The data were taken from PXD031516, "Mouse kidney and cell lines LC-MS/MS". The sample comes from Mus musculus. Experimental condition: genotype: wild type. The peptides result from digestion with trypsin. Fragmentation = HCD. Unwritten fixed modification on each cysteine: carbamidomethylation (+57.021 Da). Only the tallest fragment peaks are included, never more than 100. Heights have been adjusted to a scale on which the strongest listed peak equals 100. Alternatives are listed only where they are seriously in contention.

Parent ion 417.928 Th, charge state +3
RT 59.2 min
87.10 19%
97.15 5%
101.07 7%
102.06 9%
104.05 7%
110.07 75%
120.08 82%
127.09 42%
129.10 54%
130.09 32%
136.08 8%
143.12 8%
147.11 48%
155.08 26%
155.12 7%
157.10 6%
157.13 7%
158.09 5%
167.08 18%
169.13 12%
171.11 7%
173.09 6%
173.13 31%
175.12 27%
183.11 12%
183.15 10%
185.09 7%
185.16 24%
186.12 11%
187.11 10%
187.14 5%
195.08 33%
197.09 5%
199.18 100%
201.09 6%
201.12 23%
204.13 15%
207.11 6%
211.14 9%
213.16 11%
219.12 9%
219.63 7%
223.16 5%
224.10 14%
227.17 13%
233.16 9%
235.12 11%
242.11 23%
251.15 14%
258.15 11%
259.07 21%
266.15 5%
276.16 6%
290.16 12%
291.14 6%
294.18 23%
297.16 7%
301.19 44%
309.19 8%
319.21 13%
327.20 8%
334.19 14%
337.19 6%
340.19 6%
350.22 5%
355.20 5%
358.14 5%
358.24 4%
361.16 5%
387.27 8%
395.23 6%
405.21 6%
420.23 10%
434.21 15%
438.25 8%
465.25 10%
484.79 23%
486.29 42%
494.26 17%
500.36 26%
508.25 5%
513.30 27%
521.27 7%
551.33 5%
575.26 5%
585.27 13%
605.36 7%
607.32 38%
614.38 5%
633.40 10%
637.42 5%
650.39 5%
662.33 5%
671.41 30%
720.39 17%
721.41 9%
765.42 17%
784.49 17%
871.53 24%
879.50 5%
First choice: LIGPSLGKPLEK (prob. 0.99)
Modified residues: none
Matched intensity: 31%
Source protein: Rab3 GTPase-activating protein catalytic subunit (Rab3gap1, Q80UJ7)
Order taken from the database: P9-L10
Ion assignments: 199.18 a2, 129.10 y1-18, 147.11 y1, 486.29 y4, 130.09 y1-17, 671.41 y6, 513.30 y10^2+, 871.53 y8, 484.79 y9^2+, 242.11 int GPS, 784.49 y7, 224.10 int GPS-18, 227.17 b2, 258.15 y2-18, 102.06 imm E, 327.20 y6-18^2+, 340.19 int PLE, 276.16 y2, 614.38 y5, 355.20 int IGPS
Apparently also in the isolation window: QM[Oxidation]VIDVLHPGK [z=3] - 204.13 y2, 301.19 y3, 438.25 y4, 551.33 y5, 765.42 y7